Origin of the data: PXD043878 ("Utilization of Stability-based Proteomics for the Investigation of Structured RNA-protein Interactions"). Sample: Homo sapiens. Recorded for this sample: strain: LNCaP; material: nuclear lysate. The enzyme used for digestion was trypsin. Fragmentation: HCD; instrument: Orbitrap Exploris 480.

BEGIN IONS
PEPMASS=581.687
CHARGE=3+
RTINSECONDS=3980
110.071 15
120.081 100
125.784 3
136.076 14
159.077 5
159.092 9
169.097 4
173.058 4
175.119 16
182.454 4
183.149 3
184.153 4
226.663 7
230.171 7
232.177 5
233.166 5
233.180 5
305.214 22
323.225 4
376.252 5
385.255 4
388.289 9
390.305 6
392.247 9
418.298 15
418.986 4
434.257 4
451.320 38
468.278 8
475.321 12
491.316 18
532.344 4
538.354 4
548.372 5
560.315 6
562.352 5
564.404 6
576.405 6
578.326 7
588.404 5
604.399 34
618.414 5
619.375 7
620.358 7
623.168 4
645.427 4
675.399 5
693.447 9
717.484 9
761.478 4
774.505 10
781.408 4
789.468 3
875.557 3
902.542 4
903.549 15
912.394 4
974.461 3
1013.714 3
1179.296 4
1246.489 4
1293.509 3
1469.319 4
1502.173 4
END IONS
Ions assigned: [(451.320, "y1 +K[+304.2071]"), (693.447, "y3 +LE"), (392.247, "b1 +[+304.2071]-S"), (491.316, "b2 +V"), (604.399, "b3 +L"), (717.484, "b4 +I"), (774.505, "b5 +G"), (903.549, "b6 +E"), (562.352, "y2-H2O"), (576.405, "a3"), (875.557, "a6"), (120.081, "immonium F"), (305.214, "cleaved tag")]
Candidate: [+304.2071]-SVLIGEFLEK[+304.2071] (99%)
PTMs: a TMTpro tag on the N-terminus and a TMTpro tag on K10 | Calculated mass: 1742.0475 Da | Share of listed intensity explained: 49% | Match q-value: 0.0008 | Organism: Homo sapiens | Order not shown by the fragments: L8-E9